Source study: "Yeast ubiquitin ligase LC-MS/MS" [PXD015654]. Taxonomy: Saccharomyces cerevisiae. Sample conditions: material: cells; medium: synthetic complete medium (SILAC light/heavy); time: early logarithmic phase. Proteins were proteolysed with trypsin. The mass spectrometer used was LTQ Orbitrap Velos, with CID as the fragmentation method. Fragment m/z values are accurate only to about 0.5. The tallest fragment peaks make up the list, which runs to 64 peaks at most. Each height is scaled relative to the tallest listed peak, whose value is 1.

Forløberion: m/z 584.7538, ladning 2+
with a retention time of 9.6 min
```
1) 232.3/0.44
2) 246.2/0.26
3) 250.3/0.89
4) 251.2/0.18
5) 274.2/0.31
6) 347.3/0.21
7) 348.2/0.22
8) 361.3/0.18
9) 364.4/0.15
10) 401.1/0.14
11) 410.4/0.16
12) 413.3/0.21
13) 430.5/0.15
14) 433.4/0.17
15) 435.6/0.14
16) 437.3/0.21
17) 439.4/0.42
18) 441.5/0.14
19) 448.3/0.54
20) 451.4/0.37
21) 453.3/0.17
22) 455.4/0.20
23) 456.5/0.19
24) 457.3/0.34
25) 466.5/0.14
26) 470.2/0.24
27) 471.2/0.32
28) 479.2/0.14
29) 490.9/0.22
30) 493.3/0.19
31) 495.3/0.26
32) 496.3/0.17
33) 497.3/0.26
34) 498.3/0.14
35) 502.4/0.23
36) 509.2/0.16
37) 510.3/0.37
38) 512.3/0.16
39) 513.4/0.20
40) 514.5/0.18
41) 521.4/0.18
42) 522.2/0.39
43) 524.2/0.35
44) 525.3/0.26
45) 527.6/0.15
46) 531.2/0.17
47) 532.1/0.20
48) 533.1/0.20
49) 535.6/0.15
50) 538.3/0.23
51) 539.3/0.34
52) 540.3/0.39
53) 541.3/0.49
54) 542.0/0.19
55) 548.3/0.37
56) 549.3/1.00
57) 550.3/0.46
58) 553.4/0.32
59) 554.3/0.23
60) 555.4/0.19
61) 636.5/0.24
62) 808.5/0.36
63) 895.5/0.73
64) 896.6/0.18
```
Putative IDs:
* SWSGDNEAHR[+10.0083] (prob. 0.95)
Modified residues: a heavy SILAC label on R10 | Explained intensity: 21% | Bond coverage: 5 of 9 | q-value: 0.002 | Taxon: Saccharomyces cerevisiae | Precursor neutral mass: 1167.493 Da
Peak annotations: 895.5 -> y8 | 448.3 -> y8++ | 541.3 -> y9++ | 522.2 -> y4 | 808.5 -> y7 | 274.2 -> b2 | 246.2 -> a2 | 636.5 -> y5 | 361.3 -> b3 | 896.6 -> y8 M+1